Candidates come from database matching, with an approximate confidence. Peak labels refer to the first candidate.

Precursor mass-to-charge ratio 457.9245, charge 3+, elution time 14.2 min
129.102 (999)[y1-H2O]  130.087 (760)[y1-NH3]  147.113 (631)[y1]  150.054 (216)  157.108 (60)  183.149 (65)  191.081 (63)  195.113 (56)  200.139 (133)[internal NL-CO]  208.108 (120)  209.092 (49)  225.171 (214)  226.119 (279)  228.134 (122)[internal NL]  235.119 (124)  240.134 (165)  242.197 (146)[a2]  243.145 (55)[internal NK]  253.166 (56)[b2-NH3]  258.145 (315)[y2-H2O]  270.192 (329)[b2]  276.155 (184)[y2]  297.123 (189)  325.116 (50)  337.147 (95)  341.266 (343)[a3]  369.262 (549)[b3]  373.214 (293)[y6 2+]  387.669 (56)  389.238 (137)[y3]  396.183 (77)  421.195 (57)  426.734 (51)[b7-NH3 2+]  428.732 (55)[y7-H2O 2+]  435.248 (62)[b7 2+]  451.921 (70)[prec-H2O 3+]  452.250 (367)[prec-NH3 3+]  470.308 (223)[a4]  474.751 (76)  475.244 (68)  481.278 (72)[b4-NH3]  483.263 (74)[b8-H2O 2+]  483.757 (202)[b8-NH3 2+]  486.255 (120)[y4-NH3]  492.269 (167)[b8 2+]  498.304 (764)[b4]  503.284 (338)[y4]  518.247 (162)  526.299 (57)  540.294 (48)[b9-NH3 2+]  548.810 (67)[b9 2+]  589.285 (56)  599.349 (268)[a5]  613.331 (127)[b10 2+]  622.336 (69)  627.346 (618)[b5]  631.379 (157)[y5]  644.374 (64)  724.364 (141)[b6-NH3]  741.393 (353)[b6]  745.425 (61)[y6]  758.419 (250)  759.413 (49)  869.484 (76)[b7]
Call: RLVEENKNLEK
Chance of being right: 99%
Chemical formula: C58H102N18O20
Theoretical neutral mass: 1370.7518 Da
Precursor error: -0.1 ppm
Bond coverage: 9 of 10
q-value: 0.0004
From protein: Uncharacterized protein DDB_G0290685 (DDB_G0290685, Q54G14)
Residues: 106-116
Taxon: Dictyostelium discoideum

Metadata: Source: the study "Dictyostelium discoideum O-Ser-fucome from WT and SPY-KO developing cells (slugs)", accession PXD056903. The origin of the sample is Dictyostelium discoideum. O-fucosylated proteins of Dictyostelium discoideum slugs were captured by immunoprecipitation with anti-O-Ser-fucose antibodies. Wild-type AX3 was compared with a spy knockout lacking the O-fucosyltransferase, using three biological replicates with three technical replicates each. Anti-FOS antibody bead immunoprecipitation from CHAPS lysate, elution with methylfucoside in urea, reduction, alkylation, LysC/trypsin digestion, C18 cleanup; nanoLC 75 min gradient, Q Exactive Plus, stepped HCD, top 20. The sample: strain: AX3; genotype: wild type; treatment: immunoprecipitation with anti-O-Ser-fucose antibody; extract: anti-FOS immunoprecipitate. The proteins underwent trypsin digestion. Setup: Q Exactive Plus, HCD.